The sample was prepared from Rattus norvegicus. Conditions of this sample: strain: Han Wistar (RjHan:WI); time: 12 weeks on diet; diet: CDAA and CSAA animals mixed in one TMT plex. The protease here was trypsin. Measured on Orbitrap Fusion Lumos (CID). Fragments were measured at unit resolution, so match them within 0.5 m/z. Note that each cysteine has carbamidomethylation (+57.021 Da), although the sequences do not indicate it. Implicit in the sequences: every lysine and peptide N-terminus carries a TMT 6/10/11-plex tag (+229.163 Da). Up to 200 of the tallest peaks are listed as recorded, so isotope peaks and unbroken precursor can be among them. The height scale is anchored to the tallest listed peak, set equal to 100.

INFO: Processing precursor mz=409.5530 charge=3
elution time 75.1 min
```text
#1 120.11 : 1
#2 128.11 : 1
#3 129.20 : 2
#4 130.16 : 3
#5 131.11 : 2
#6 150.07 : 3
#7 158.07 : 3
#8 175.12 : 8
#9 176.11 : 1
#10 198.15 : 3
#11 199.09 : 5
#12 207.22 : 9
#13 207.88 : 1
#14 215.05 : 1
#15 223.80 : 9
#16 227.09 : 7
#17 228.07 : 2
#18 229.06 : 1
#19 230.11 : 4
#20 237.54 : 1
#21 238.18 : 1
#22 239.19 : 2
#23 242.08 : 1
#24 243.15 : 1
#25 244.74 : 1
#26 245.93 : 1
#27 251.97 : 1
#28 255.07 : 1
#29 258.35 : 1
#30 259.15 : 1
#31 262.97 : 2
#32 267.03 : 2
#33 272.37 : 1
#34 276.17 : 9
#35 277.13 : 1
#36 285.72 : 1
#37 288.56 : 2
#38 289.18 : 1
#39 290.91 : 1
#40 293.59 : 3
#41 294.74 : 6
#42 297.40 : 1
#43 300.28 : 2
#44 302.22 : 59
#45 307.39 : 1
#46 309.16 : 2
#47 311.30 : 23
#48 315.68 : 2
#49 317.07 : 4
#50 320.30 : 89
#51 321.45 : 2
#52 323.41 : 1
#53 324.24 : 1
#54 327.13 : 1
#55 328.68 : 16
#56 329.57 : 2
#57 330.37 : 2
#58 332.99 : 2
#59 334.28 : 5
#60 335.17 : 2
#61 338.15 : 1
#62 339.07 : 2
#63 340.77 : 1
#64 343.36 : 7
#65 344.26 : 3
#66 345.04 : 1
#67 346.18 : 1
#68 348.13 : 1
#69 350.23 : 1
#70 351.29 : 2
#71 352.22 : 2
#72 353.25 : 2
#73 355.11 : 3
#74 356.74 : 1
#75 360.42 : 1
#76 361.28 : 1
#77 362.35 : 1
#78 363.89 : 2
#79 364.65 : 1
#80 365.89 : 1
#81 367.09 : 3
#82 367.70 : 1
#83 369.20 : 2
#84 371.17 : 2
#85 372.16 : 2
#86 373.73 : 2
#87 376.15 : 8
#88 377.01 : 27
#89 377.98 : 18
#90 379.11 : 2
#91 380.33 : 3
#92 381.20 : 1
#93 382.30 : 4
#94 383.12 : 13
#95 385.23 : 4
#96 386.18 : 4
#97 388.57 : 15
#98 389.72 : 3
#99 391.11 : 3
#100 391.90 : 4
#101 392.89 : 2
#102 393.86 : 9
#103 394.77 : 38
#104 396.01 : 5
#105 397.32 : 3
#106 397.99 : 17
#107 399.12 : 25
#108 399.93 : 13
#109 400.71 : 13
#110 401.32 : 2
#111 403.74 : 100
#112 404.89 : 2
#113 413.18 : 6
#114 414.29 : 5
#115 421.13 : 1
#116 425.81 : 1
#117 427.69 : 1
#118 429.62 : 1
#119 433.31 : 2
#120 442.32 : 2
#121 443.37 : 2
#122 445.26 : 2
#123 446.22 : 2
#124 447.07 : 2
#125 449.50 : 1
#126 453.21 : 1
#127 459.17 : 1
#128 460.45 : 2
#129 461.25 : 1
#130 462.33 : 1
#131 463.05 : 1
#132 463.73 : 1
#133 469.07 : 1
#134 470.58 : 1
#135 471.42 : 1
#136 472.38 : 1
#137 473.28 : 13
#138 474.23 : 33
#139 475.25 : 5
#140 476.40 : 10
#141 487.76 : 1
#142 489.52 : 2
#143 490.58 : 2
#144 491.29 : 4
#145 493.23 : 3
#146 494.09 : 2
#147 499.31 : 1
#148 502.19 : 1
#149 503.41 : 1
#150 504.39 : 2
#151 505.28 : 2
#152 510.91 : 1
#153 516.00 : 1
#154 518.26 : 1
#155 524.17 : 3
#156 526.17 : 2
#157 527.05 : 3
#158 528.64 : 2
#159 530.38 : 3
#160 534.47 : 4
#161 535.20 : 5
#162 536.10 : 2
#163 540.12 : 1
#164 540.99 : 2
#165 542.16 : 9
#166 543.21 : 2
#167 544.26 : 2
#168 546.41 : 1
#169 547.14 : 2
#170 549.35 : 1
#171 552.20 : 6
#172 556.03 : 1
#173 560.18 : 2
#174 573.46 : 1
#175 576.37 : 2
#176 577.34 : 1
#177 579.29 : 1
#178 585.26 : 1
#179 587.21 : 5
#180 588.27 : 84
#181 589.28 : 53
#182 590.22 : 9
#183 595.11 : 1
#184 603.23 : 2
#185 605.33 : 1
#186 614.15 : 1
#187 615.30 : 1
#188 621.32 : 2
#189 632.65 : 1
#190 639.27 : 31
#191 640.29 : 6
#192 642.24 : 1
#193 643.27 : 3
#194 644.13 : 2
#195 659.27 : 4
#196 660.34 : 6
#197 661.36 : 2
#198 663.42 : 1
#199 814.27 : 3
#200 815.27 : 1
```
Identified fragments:
175.12: y1 +R
276.17: y2 +T
413.18: y3 +H
207.22: y3++
542.16: y4 +E
639.27: y5 +P
320.30: y5++
377.01: y6++ +N
474.23: b2 +PF
588.27: b3 +N
476.40: b6++ +PEH
158.07: y1-NH3
311.30: y5-H2O++
399.12: b5-H2O++ or b5-NH3++
403.74: precursor-H2O+++
475.25: b2 13C
543.21: y4 13C
640.29: y5 13C
Leading candidate: PFNPEHTR
How sure: secure, 99%
Modified residues: only the fixed ones | Monoisotopic mass: 1225.6407 Da | Mass error: -2.8 ppm | Matched intensity: 43% | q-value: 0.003 | Measured neutral mass: 1225.637 Da